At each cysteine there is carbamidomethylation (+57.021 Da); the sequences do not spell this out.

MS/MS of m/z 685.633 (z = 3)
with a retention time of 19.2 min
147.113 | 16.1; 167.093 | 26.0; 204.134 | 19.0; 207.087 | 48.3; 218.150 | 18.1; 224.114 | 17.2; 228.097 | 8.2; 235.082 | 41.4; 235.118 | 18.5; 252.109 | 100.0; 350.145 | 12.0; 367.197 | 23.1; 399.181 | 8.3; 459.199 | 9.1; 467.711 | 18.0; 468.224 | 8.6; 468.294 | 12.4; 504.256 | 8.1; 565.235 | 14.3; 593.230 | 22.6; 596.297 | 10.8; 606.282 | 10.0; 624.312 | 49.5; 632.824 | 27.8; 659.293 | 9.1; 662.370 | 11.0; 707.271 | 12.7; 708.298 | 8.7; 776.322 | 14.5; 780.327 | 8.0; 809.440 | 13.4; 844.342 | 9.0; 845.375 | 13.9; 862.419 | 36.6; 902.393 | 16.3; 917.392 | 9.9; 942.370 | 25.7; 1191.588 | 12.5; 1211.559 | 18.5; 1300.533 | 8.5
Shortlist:
1. HNPDENHPHDPFNHYGK, 99%
PTMs: none; Formula: C90H119N29O28; Monoisotopic mass: 2053.8779 Da; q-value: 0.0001; Organism: Escherichia coli; Precursor neutral mass: 2053.877 Da; Residues whose order the peaks leave open: H1-N2, P3-E5, P8-D10, P11-N13
Annotation:
- 147.11: y1
- 204.13: y2
- 224.11: a2
- 235.08: b2-NH3
- 235.12: int(HP)
- 252.11: b2
- 350.15: int(PHD)
- 367.20: y3
- 504.26: y4
- 565.24: a5
- 593.23: b5
- 606.28: y10 2+
- 659.29: int(PFNHY)
- 707.27: b6
- 776.32: b13 2+
- 862.42: y7
- 902.39: y15 2+
- 1211.56: y10

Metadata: Sample: Escherichia coli. Enzymatic digestion was performed using trypsin. Fragment spectra were generated by HCD and measured on Q Exactive.